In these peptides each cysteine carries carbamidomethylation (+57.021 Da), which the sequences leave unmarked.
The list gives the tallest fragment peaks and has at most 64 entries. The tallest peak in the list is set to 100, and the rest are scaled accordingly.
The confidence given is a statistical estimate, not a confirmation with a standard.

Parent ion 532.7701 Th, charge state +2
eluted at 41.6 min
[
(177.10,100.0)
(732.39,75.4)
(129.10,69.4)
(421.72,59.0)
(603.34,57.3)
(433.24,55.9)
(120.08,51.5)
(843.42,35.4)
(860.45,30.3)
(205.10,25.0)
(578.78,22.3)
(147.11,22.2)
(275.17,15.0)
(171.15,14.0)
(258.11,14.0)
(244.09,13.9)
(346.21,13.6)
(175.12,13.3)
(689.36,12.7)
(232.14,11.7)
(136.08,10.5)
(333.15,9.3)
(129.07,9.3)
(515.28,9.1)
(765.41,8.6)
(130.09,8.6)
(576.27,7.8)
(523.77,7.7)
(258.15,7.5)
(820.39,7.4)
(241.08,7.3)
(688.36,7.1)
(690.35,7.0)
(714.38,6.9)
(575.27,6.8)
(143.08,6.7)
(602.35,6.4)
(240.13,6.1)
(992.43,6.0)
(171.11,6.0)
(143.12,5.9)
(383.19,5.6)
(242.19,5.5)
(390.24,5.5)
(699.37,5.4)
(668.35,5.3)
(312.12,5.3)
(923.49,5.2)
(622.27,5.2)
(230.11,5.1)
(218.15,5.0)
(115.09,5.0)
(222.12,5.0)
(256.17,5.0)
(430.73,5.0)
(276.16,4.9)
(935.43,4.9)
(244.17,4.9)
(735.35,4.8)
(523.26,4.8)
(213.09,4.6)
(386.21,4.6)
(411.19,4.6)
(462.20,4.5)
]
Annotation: 177.10 = a2, 732.39 = y8, 129.10 = y1-H2O, 421.72 = y9-H2O²⁺, 603.34 = y7, 433.24 = y5, 120.08 = F immonium, 843.42 = y9-NH3, 860.45 = y9, 205.10 = b2, 147.11 = y1, 275.17 = y3, 258.11 = internal QE, 346.21 = y4, 333.15 = b3, 129.07 = internal AG, 515.28 = y6-NH3, 130.09 = y1-NH3, 523.77 = p-H2O²⁺, 258.15 = y3-NH3, 714.38 = y8-H2O, 171.11 = internal AV, 143.12 = internal AV-CO, 230.11 = internal QE-CO, 218.15 = y2, 430.73 = y9²⁺, 462.20 = b4
Likeliest peptide: GFQEAVSAGAK
Probability correct: 0.99
Modifications: none
Chemical formula: C46H73N13O16
Theoretical neutral mass: 1063.5298 Da
Explained intensity: 72%
Backbone bonds with an ion: 8 of 10
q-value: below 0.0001
Observed mass: 1063.526 Da
Stretches of unproven order: G1-F2, A5-V6

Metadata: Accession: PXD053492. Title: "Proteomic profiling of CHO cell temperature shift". The sample is from Cricetulus griseus. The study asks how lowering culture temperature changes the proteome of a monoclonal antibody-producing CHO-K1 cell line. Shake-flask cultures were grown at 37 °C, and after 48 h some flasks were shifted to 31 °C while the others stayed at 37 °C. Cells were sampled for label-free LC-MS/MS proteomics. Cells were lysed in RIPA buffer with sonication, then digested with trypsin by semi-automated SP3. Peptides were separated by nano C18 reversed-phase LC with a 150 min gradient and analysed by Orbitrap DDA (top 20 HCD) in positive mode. Sample details: strain: CHO-K1 (monoclonal antibody producing); material: cells; medium: SFM-II; treatment: temperature shift to 31 °C. Enzyme: trypsin. Tandem mass spectra were obtained on Orbitrap Eclipse by means of HCD fragmentation.